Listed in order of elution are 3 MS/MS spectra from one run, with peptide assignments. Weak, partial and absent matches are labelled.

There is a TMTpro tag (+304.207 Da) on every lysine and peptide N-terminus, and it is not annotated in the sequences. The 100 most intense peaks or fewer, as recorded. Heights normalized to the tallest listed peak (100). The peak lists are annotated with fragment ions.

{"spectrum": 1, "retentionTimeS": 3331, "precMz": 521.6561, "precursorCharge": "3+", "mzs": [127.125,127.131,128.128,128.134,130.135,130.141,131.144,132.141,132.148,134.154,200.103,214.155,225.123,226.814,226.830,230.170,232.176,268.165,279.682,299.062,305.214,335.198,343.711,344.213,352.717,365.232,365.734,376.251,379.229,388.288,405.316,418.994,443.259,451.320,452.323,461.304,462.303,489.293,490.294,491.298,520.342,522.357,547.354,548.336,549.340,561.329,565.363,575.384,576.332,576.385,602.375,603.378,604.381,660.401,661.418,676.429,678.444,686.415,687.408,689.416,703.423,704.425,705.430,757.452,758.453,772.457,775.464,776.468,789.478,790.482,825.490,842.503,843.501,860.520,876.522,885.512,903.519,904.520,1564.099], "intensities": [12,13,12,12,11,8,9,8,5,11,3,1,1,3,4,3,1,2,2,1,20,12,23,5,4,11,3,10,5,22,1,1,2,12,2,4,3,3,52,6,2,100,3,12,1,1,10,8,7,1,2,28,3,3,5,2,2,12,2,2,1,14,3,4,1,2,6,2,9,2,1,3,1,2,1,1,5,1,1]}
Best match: no peptide assigned

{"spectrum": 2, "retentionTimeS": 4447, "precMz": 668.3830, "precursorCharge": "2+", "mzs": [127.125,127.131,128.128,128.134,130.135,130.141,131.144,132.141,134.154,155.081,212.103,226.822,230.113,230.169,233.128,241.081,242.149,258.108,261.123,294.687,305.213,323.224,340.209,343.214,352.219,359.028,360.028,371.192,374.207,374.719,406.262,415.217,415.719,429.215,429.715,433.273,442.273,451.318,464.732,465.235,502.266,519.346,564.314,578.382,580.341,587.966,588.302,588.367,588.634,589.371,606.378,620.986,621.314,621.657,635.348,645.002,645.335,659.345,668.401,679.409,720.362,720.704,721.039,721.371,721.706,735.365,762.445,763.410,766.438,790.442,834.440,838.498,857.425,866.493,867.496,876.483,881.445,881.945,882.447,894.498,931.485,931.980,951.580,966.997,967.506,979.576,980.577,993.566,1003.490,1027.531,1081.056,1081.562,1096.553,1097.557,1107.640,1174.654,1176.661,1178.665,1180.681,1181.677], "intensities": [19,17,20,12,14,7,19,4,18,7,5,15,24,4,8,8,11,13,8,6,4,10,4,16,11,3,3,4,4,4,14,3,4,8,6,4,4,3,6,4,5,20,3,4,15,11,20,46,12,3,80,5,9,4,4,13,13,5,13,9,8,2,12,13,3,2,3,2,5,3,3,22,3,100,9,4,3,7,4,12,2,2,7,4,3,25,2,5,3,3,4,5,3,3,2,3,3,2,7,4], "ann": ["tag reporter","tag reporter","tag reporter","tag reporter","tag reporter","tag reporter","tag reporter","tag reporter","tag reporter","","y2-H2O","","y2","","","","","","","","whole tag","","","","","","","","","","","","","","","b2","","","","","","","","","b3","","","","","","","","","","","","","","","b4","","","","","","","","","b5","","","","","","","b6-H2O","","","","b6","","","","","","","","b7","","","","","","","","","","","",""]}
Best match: GAFVSQVLPN (confidence 85%)

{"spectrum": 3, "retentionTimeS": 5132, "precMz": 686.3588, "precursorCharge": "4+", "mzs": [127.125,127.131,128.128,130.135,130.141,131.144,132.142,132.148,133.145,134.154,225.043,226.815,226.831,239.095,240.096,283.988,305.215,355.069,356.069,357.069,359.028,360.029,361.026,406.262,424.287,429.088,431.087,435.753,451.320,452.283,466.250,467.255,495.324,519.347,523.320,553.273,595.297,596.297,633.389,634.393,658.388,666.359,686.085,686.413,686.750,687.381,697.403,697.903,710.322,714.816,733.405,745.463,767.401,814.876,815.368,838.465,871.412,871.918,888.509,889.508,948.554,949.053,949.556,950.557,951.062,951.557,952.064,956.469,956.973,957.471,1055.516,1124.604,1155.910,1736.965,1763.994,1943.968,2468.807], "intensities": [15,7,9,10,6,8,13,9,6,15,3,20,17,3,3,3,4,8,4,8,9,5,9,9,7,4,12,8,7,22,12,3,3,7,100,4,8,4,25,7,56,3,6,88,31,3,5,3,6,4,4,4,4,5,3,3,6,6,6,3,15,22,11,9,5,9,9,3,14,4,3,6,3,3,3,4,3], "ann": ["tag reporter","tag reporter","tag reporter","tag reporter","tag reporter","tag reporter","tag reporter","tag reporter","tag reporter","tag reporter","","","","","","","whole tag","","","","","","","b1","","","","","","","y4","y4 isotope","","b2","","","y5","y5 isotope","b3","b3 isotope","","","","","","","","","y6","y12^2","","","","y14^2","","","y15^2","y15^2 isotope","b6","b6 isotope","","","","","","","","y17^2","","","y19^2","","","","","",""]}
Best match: TINPTGIISIGPWQDLDEPHGR with a sodium ion in place of a proton (+21.982 Da) (unlocalised) (confidence 90%)

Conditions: Proteins were proteolysed with trypsin. Spectrometer: Orbitrap Fusion Lumos.